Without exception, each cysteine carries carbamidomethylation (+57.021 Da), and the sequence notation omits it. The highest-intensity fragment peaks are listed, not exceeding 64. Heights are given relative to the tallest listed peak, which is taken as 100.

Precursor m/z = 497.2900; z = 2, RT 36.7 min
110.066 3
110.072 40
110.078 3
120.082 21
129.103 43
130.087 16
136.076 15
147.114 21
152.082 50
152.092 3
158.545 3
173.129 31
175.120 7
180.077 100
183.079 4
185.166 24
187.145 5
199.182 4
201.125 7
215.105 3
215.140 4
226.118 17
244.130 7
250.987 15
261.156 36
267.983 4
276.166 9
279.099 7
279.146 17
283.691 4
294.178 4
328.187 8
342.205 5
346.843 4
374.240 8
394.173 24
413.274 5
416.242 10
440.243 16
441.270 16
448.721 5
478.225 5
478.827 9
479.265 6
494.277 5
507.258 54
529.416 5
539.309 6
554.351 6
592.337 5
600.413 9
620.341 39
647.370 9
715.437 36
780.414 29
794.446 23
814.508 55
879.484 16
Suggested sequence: [Acetyl]-HVDLLINK [firm]
Modifications: acetylation on the N-terminus; Calculated monoisotopic mass: 992.5655 Da; Protein's organism: Homo sapiens
Fragment assignments: 147.11 y1, 261.16 y2, 374.24 y3, 600.41 y5, 715.44 y6, 814.51 y7, 180.08 b1, 279.15 b2, 394.17 b3, 507.26 b4, 620.34 b5, 129.10 y1-H2O, 130.09 y1-NH3, 244.13 y2-NH3, 152.08 a1, 479.27 a4, 215.11 int(VD), 328.19 int(VDL), 342.21 int(DLL), 441.27 int(VDLL), 110.07 imm(H)

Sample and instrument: This sample is of Homo sapiens origin. The proteins were cleaved with trypsin. The experiment used HCD for fragmentation.